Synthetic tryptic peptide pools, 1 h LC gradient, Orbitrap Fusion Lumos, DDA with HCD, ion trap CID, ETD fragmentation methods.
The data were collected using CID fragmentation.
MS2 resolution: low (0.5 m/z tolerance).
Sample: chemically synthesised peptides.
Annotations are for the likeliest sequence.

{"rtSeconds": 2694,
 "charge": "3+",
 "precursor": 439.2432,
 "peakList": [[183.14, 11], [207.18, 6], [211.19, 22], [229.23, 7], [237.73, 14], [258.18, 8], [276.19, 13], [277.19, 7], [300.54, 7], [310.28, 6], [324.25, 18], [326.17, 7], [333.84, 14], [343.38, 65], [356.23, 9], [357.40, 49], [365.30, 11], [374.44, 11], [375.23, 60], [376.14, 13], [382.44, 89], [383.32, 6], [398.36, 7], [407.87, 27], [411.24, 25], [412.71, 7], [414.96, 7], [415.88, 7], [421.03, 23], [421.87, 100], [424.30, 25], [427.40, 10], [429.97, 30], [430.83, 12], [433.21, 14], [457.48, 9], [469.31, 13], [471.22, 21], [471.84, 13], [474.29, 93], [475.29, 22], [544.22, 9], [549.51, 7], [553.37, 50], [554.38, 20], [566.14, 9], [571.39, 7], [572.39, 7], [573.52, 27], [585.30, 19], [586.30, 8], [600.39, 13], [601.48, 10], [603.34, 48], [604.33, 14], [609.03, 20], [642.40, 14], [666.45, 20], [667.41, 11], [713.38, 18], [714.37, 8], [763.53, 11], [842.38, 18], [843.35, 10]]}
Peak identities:
276.19 y2 +EK
375.23 y3 +V
474.29 y4 +V
237.73 y4(2+)
603.34 y5 +E
424.30 y7(2+) +PF
549.51 y9(2+) +HI
356.23 b3 +AFH
469.31 b4 +I
713.38 b6 +PF
357.40 b6(2+)
842.38 b7 +E
421.87 b7(2+)
471.22 b8(2+) +V
258.18 y2-H2O
412.71 b7-H2O(2+)
585.30 b10(2+) or y5-H2O
376.14 y3+i
475.29 y4+i
604.33 y5+i
714.37 b6+i
843.35 b7+i
Candidates:
- AFHIPFEVVEK: 0.99
Calculated monoisotopic mass: 1314.6972 Da
Error: +8.0 ppm
Share of listed intensity explained: 45%
Bonds covered: 7 of 10
Measured neutral mass: 1314.708 Da
Stretches of unproven order: A1-F2, P5-F6, E10-K11